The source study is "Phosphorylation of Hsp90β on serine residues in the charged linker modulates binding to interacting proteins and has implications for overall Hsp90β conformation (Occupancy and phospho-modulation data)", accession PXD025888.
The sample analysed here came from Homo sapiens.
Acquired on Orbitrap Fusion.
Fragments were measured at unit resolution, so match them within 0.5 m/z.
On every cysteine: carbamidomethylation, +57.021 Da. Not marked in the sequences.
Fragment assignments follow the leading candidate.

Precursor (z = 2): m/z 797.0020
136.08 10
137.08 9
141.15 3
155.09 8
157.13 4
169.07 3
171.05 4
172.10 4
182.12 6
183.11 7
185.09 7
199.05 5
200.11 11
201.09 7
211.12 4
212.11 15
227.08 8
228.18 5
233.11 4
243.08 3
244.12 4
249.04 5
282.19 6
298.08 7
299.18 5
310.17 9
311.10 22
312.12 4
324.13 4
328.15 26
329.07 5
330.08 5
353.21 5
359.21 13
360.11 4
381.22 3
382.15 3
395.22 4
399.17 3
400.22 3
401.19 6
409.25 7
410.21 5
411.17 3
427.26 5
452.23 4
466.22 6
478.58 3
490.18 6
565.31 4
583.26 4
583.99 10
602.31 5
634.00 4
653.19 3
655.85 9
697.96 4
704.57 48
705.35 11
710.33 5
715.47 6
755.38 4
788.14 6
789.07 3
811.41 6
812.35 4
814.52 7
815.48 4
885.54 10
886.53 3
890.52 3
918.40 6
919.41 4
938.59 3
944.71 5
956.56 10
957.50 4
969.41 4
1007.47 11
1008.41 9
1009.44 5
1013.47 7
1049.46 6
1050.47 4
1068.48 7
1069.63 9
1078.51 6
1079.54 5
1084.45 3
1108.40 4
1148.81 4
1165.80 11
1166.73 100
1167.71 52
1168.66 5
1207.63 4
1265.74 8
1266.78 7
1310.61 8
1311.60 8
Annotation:
y1 +R[Label:13C(6)15N(4)] 185.09
y4 +PLA 466.22
y5 +K[Label:13C(6)15N(2)] 602.31
y6 +I 715.47
y7 +V 814.52
y8 +A 885.54
y9 +A 956.56
y10 +L 1069.63
y11 +P 1166.73
y11^2 583.99
y12 +V 1265.74
b2 +QA 200.11
b3 +Q 328.15
b4 +V 427.26
y9-18 938.59
b2-18 182.12
b2-17 183.11
b3-18 310.17
b3-17 311.10
b4-18 409.25
b12-17 1207.63
a2 172.10
a4 399.17
y7+i 815.48
y8+i 886.53
y9+i 957.50
y11+i 1167.71
y12+i 1266.78
Possible identities:
  QAQVPLAAVIK[Label:13C(6)15N(2)]PLAR[Label:13C(6)15N(4)]	99%
PTMs: a heavy SILAC label on K11 and a heavy SILAC label on R15; Formula: C60[13C]12H127N15[15N]6O18; Error: +0.1 ppm; Matched intensity: 45%; From protein: Protein transport protein Sec24C (SEC24C, P53992); Residues: 390-404; Protein's organism: Homo sapiens; Residues whose order the peaks leave open: Q1-A2, P12-A14